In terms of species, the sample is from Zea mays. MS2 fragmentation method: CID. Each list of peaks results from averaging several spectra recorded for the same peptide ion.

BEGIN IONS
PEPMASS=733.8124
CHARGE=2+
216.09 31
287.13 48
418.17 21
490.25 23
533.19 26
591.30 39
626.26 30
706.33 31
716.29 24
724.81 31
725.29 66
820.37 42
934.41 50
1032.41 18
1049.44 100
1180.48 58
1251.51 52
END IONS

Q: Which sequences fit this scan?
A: SQAMDNNDTSDLR
Match probability: 99%
Alternative assignments: nothing close

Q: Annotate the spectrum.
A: 490.25: y4 | 591.30: y5 | 706.33: y6 | 820.37: y7 | 934.41: y8 | 1049.44: y9 | 1180.48: y10 | 1251.51: y11 | 626.26: y11++ | 216.09: b2 | 287.13: b3 | 418.17: b4 | 533.19: b5 | 1032.41: y9-NH3 | 725.29: p-NH3++

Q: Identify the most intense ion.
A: Ion: y9. m/z: 1049.44. Corresponds to the last 9 residues (DNNDTSDLR), charge 1+.